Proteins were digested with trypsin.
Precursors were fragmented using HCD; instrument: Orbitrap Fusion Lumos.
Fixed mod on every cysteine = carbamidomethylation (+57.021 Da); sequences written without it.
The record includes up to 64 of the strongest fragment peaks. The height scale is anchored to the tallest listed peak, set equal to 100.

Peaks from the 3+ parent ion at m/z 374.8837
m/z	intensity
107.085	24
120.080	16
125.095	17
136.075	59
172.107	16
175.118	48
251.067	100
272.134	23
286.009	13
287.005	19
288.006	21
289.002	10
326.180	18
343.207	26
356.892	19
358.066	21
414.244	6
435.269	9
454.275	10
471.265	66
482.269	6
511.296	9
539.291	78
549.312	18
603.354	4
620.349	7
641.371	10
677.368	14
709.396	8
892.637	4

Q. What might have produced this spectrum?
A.
  RDPLGIGAPAR: 99%

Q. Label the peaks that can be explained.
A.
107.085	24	?
120.080	16	?
125.095	17	?
136.075	59	?
172.107	16	y3 2+
175.118	48	y1
251.067	100	?
272.134	23	b2
286.009	13	?
287.005	19	?
288.006	21	?
289.002	10	?
326.180	18	y3-NH3
343.207	26	y3
356.892	19	?
358.066	21	?
414.244	6	y4
435.269	9	?
454.275	10	a4
471.265	66	y5
482.269	6	b4
511.296	9	a5
539.291	78	b5
549.312	18	?
603.354	4	?
620.349	7	?
641.371	10	y7
677.368	14	?
709.396	8	b7
892.637	4	?

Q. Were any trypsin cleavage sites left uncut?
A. 1 (after R1).

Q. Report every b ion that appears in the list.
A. b2, b4, b5 and b7.